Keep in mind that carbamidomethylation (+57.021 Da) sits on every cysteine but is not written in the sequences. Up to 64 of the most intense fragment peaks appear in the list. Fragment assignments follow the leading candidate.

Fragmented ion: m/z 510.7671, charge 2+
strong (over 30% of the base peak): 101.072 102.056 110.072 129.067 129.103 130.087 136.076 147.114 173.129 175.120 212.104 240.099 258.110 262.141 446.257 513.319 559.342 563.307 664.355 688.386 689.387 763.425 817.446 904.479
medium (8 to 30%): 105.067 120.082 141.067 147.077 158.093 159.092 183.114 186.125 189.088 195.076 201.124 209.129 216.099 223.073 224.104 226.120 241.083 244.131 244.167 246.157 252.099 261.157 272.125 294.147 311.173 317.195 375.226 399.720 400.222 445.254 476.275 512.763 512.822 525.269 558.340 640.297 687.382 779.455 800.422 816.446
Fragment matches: 147.114 is y1, 262.141 is y2, 375.226 is y3, 476.275 is y4, 563.307 is y5, 664.355 is y6, 763.425 is y7, 258.110 is b2, 129.103 is y1-H2O, 130.087 is y1-NH3, 244.131 is y2-H2O, 240.099 is b2-H2O, 241.083 is b2-NH3, 102.056 is a1, 101.072 is imm Q
Possible identities:
- EQVTSTLDK 0.99
Modified residues: none | Monoisotopic mass: 1019.5135 Da | Precursor mass error: +6.0 ppm | Matched intensity: 36% | Backbone bonds with an ion: 7 of 8 | Precursor neutral mass: 1019.520 Da | Stretches of unproven order: E1-Q2

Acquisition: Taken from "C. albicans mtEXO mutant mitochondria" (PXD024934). In terms of species, the sample is from Candida albicans. Conditions of this sample: material: isolated mitochondria; extract: FASP trypsin digest. Protease for the digest: trypsin. How were the spectra acquired? On LTQ Orbitrap Elite, using HCD.